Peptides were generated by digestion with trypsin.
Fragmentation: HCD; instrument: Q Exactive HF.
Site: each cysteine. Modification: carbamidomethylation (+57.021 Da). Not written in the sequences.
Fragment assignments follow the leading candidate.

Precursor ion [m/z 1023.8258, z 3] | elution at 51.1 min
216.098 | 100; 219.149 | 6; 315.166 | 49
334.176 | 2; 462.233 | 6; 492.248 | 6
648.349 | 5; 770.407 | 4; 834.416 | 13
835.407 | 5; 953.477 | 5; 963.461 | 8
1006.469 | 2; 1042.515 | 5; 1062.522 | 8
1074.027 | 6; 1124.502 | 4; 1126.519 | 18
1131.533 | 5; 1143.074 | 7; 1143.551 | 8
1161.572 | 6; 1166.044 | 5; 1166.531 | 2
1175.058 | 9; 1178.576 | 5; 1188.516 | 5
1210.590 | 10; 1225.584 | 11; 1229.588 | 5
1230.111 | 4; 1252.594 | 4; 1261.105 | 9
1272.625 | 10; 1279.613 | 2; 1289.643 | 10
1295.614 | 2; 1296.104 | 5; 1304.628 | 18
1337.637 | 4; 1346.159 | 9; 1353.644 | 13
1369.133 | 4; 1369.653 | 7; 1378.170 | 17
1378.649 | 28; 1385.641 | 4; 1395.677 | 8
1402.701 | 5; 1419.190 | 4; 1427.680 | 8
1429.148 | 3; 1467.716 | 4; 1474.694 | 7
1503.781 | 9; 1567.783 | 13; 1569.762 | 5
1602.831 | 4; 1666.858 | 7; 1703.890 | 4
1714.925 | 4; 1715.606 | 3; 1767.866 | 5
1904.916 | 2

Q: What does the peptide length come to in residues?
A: The peptide is 27 residues long.

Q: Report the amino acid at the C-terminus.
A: Lysine [K].

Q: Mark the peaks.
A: 492.25 -> y4; 648.35 -> y5 +R; 834.42 -> y7 +GE; 963.46 -> y8 +E; 1126.52 -> y9 +Y; 1225.58 -> y10 +V; 1353.64 -> y11 +Q; 1567.78 -> y13 +TI; 1666.86 -> y14 +V; 1767.87 -> y15 +T; 1904.92 -> y16 +H; 1074.03 -> y18++ +NQ; 1131.53 -> y19++ +D; 1175.06 -> y20++ +S; 1210.59 -> y21++ +A; 1261.11 -> y22++ +T; 1304.63 -> y23++ +S; 1378.17 -> y24++ +F; 1427.68 -> y25++ +V; 216.10 -> b2 +SQ; 315.17 -> b3 +V; 462.23 -> b4 +F; 1062.52 -> y9-CH4SO; 1289.64 -> y11-CH4SO; 1503.78 -> y13-CH4SO; 1703.89 -> y15-CH4SO; 1166.04 -> y20-H2O++; 1166.53 -> y20-NH3++; 1178.58 -> y21-CH4SO++; 1252.59 -> y22-NH3++; 1272.63 -> y23-CH4SO++; 1295.61 -> y23-H2O++; 1296.10 -> y23-NH3++; 1346.16 -> y24-CH4SO++; 1369.13 -> y24-H2O++; 1369.65 -> y24-NH3++; 1419.19 -> y25-NH3++; 334.18 -> int VFS

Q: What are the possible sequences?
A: SQVFSTASDNQHTVTIQVYEGERPM(ox)TK, near certain